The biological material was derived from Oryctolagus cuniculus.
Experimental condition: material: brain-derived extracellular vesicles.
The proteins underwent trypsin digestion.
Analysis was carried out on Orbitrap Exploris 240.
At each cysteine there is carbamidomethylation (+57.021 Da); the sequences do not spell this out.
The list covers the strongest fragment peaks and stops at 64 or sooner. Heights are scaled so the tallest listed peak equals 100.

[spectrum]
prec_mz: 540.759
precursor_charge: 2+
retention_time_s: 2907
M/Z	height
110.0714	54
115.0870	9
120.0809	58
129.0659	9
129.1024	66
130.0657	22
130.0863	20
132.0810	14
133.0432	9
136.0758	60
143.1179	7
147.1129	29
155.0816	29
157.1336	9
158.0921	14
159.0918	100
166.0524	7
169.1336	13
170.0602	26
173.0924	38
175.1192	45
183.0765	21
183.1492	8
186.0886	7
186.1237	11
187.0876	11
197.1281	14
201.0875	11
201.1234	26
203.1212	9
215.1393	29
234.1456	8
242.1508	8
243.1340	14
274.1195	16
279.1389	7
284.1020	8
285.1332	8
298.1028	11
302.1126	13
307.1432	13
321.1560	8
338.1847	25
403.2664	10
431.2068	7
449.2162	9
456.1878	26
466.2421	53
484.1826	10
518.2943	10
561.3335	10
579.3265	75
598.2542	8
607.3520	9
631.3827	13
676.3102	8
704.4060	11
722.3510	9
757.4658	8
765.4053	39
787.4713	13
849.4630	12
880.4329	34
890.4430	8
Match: EADWLQYR
Conf.: confident
Mods: none
Chemical formula: C49H69N13O15
Cleavages seen: 6 of 7
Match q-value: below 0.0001
Protein match: Amphiphysin (AMPH, G1SH47)
Location: 659-666
Organism: Oryctolagus cuniculus
Peaks accounted for: 136.0758 imm. Y, 158.0921 y1-NH3, 159.0918 imm. W, 173.0924 a2, 175.1192 y1, 183.0765 b2-H2O, 201.0875 b2, 242.1508 internal LQ, 274.1195 internal DW-CO, 298.1028 b3-H2O, 302.1126 internal DW, 321.1560 y2-NH3, 338.1847 y2, 449.2162 y3-NH3, 466.2421 y3, 484.1826 b4-H2O, 579.3265 y4, 765.4053 y5, 880.4329 y6
Probably mixed in: LEAELAAHEPAIQGVLDAGKK, 4+, precursor 540.80. Ions: 147.1129 y1, 243.1340 b2, 403.2664 y4, 518.2943 y5, 631.3827 y6, 787.4713 y8